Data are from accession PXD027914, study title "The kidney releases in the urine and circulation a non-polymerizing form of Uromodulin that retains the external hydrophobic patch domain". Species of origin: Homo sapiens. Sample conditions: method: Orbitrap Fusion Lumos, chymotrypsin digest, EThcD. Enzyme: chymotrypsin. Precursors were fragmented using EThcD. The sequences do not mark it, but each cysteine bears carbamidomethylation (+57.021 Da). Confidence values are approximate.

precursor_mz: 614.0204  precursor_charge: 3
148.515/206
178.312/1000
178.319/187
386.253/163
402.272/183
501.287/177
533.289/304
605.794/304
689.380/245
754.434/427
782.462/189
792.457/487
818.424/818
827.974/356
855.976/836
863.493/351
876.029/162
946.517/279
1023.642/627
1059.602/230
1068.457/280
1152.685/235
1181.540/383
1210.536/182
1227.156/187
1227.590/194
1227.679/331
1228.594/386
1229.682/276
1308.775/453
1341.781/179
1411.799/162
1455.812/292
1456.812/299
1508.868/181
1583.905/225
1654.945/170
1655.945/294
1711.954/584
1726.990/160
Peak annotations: z4 = 386.253 | y4 = 402.272 | c4 = 501.287 | z5 = 533.289 | z7 = 689.380 | c7 = 782.462 | c14++ = 792.457 | z8 = 818.424 | c15++ = 827.974 | z16++ = 855.976 | c16++ = 863.493 | z9 = 946.517 | c9 = 1023.642 | z10 = 1059.602 | c10 = 1152.685 | c12 = 1308.775 | z13+H = 1341.781 | c13 = 1455.812 | c13 M+1 = 1456.812 | c14 = 1583.905 | c15 = 1654.945 | c15 M+1 = 1655.945 | z16+H = 1711.954
First choice: LLCPAPILKEVGM[Oxidation]KAAL
ID confidence: confident
Other contenders: -
Elemental formula: C83H146N20O22S2
Monoisotopic mass: 1839.0362 Da
Precursor error: +1.7 ppm
Share of listed intensity explained: 61%
Bond coverage: 11 of 16
Protein match: Anthrax toxin receptor 1 (ANTXR1, Q9H6X2)
Position in protein: 279-295
Species: Homo sapiens
Observed mass: 1839.039 Da